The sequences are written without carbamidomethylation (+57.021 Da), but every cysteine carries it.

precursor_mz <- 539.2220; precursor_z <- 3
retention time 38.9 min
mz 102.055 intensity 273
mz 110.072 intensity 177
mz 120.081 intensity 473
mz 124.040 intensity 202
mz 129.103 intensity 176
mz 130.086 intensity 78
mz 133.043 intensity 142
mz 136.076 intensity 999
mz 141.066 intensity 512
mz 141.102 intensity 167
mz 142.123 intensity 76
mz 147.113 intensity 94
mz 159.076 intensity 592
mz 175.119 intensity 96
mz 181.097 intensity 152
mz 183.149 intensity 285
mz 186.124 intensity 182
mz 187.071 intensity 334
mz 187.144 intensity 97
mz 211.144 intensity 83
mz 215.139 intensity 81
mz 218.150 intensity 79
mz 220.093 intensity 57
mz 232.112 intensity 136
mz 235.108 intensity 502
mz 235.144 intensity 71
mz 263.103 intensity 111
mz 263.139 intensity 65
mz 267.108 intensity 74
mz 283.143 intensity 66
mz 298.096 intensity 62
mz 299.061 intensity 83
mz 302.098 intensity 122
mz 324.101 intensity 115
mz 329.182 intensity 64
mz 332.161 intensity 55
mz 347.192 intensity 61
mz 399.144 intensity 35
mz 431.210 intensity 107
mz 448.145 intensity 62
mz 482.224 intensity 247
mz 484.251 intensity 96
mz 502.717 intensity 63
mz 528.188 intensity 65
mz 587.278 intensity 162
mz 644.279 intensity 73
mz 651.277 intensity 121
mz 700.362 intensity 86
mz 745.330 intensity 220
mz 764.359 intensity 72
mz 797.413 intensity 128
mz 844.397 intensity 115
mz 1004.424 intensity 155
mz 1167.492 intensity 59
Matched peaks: 147.113 y1 +K; 218.150 y2 +A; 347.192 y3 +E; 484.251 y4 +H; 644.279 y5 +C; 745.330 y6 +T; 844.397 y7 +V; 1004.424 y8 +C; 502.717 y8 2+; 1167.492 y9 +Y; 187.071 b2 +GE; 302.098 b3 +D; 129.103 y1-H2O; 130.086 y1-NH3; 329.182 y3-H2O; 159.076 a2; 235.108 internal DF-CO; 263.103 internal DF; 267.108 internal HE; 298.096 internal CH; 324.101 internal YC; 399.144 internal TCH; 528.188 internal TCHE; 102.055 imm(E); 110.072 imm(H); 120.081 imm(F); 133.043 imm(C(cam)); 136.076 imm(Y)
Peptide candidates: {"GEDFYCVTCHEAK": "very high, 99%"}
Mods: only the fixed ones
Theoretical neutral mass: 1614.6443 Da
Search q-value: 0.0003
From protein: Four and a half LIM domains protein 1 (FHL1, A0A9L0R1E1)
Residues: 244-256
Neutral mass: 1614.644 Da
Order not fixed by the main ion series: G1-E2

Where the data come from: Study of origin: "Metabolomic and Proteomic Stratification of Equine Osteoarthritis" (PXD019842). Organism of origin: Equus caballus. Sample details: material: synovial fluid; extract: ProteoMiner depleted. Digested with trypsin. Which instrument? Q Exactive.